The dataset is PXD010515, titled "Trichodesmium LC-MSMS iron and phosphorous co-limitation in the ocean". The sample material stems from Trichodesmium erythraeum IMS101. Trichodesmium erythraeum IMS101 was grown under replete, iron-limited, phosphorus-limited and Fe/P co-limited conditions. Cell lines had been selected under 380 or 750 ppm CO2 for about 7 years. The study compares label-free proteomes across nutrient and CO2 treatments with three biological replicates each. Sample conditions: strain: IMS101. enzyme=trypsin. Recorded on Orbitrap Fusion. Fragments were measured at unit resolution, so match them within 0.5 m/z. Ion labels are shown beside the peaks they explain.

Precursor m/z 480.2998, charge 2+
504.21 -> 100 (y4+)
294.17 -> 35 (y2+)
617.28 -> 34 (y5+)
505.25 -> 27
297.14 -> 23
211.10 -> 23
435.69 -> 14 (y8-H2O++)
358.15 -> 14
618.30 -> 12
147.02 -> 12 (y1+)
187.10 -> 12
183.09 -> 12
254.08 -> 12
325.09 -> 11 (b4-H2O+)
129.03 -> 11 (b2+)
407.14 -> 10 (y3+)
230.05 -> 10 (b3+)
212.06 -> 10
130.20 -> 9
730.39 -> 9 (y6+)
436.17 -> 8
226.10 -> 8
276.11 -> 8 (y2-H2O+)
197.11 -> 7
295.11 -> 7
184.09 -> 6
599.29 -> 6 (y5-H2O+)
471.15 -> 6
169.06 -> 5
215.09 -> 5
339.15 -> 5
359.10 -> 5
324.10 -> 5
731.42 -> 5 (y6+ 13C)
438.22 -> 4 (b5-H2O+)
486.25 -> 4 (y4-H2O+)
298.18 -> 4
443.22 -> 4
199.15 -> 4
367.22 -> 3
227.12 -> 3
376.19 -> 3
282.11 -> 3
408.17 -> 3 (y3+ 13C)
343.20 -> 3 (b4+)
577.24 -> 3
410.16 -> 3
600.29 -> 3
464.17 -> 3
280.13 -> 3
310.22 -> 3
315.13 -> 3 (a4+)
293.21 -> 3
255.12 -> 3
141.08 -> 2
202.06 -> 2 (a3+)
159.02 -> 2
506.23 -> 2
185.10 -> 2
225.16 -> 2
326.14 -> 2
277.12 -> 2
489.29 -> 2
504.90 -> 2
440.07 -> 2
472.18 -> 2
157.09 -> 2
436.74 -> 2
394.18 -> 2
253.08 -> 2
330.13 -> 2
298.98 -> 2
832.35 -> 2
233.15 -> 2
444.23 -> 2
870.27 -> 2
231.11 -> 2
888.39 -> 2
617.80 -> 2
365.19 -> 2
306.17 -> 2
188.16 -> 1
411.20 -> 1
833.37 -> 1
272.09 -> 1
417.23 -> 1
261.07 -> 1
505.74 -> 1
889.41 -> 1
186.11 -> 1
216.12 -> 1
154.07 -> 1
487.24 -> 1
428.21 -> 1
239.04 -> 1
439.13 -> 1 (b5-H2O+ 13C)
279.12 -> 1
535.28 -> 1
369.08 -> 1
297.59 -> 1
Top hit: AGTLIPLFK - firm
Calculated mass: 958.5852 Da; Mass error: -0.1 ppm; Explained intensity: 46%; Backbone bonds with an ion: 7 of 8; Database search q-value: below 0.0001; From protein: TPR repeat (Tery_3950, Q10XP6); Position in protein: 22-30; Taxon: Trichodesmium erythraeum; Observed mass: 958.585 Da; Order not shown by the fragments: A1-G2